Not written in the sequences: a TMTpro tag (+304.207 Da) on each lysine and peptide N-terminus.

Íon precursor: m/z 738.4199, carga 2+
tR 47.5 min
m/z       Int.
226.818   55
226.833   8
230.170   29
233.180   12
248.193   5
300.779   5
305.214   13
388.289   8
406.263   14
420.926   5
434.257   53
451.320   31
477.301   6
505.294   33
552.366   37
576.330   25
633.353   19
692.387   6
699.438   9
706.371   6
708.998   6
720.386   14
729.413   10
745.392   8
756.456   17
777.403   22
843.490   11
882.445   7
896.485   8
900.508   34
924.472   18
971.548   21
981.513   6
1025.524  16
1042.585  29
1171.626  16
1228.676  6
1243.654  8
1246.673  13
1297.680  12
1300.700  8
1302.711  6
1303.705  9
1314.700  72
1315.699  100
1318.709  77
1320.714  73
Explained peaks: b1 434.26 | y2 552.37 | y6 900.51 | b2 505.29 | y1 451.32 | y8 1042.59 | b3 576.33 | b6 777.40 | y7 971.55 | b4 633.35 | b7 924.47 | y4 756.46 | b8 1025.52 | a1 406.26 | b5 720.39 | intact tag 305.21 | y5 843.49 | parent-H2O²⁺ 729.41 | y3 699.44 | a7 896.49 | a5 692.39 | a2 477.30
First choice: EAAGSGFTK
Conf.: 99%
Modified residues: only the fixed ones; Chemical formula: C53[13C]14H108N12[15N]4O20; Calculated monoisotopic mass: 1474.8277 Da; Precursor mass error: -1.7 ppm; Bonds covered: 8 of 8; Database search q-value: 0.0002; Source protein: Uncharacterized protein (B9G79_04770, A0A1Z3N629); Residues: 55-63; Species: Bdellovibrio bacteriovorus; Neutral mass: 1474.825 Da; Stretches of unproven order: none

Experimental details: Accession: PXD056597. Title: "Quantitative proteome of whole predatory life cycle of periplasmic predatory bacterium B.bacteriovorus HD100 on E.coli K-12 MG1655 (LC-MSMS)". The sample analysed here came from Bdellovibrio bacteriovorus HD100. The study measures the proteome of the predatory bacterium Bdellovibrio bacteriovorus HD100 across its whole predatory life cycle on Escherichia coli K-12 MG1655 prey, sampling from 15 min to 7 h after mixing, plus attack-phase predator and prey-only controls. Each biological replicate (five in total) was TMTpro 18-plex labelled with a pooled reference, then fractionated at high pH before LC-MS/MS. Conditions of this sample: strain: HD100 and K-12 MG1655; material: cell pellet; genotype: wild type; medium: Ca/HEPES buffer. Digestion enzyme: trypsin. The data come from Orbitrap Fusion Lumos.